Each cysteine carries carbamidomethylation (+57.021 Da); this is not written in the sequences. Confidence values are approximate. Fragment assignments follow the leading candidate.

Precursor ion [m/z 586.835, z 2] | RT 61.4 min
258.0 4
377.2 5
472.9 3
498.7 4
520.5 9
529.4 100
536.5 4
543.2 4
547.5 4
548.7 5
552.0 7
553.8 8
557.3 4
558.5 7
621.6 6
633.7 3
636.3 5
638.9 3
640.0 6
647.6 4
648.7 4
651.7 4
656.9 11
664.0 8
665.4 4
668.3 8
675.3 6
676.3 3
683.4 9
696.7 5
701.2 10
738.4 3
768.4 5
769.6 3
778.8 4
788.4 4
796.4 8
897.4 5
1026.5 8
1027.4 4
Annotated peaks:
* 377.2 = y3
* 472.9 = y8^2
* 520.5 = y9-18^2
* 529.4 = y9^2
* 665.4 = b6-18
* 675.3 = y6
* 683.4 = b6
* 788.4 = y7
* 796.4 = b7
* 897.4 = b8
* 1026.5 = b9
* 1027.4 = b9 M+1
Match: DLRIGQITEK (0.99)
Chemical formula: C50H89N15O17; Theoretical neutral mass: 1171.6561 Da; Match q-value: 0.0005; Species: Schizosaccharomyces pombe

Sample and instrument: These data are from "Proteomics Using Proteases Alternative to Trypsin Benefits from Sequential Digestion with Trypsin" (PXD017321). The sample was taken from Schizosaccharomyces pombe OY26. The study compares proteases alternative to trypsin (elastase, AspN, GluC, chymotrypsin, proteinase K), alone or in sequential digestion with trypsin, for protein identification and sequence coverage in fission yeast whole cell lysates. The runs deposited here are replicate digests of one lysate with AspN or GluC. Protease: Asp-N. Which instrument and fragmentation? LTQ Orbitrap Elite and CID. Fragments were measured at unit resolution, so match them within 0.5 m/z.